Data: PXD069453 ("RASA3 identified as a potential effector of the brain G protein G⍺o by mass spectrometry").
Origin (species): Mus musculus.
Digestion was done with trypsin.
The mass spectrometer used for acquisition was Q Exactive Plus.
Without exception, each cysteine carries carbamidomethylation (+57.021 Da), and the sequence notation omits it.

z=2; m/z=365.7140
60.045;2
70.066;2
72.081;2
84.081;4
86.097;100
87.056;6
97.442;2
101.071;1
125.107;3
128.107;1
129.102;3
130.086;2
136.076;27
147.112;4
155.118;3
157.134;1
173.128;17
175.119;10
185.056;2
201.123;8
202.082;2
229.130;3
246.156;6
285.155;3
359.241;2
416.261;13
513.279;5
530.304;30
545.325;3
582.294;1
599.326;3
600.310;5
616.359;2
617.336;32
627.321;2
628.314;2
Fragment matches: y1 +R 175.119; y2 +A 246.156; y3 +L 359.241; y4 +G 416.261; y5 +N 530.304; y6 +S 617.336; b2 +LS 201.123; y2-NH3 229.130; y5-NH3 513.279; y6-H2O 599.326; y6-NH3 600.310; a2 173.128; int. SN 202.082; int. NGL 285.155; imm S 60.045; imm L/I 86.097; imm N 87.056
Match: LSNGLAR
Chance of being right: 99%
Formula: C30H55N11O10
Matched intensity: 79%
Bond coverage: 6 of 6
Protein: Drebrin (Dbn1, Q9QXS6)
Position in protein: 133-139
Protein's organism: Mus musculus
Stretches of unproven order: none